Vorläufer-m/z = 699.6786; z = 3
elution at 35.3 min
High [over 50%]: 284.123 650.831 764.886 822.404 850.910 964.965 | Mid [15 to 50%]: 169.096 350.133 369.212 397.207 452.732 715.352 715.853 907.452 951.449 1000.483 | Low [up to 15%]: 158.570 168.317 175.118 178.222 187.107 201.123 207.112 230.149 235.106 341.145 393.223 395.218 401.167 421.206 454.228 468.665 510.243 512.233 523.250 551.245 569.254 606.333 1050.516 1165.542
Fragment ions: 850.910 [y16++] | 284.123 [b3] | 764.886 [y14++] | 964.965 [y18++] | 822.404 [y15++] | 650.831 [y12++] | 1000.483 [y19++] | 907.452 [y17++] | 715.853 [y13++ isotope] | 169.096 [b2] | 369.212 [a4] | 715.352 [y13++] | 452.732 [y8++] | 397.207 [b4] | 569.254 [b6] | 395.218 [y7++] | 175.118 [y1] | 512.233 [int. PLADD] | 454.228 [b5] | 401.167 [int. DLGD] | 551.245 [b6-H2O] | 510.243 [y9++]
First choice: PADLGDVEPLADDTASQARR
Reliability: 99%
Modifications: none; Share of listed intensity explained: 82%; Cleavages seen: 12 of 19; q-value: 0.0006; Protein: Uncharacterized protein (MSMEI_5730, I7GFU6); Specificity: one end was not made by the enzyme

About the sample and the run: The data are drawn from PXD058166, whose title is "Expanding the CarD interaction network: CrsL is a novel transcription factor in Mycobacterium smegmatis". Organism of origin: Mycolicibacterium smegmatis. Digestion of the proteins employed trypsin. The fragmentation method was HCD, and the measurements were made on Orbitrap Fusion Lumos.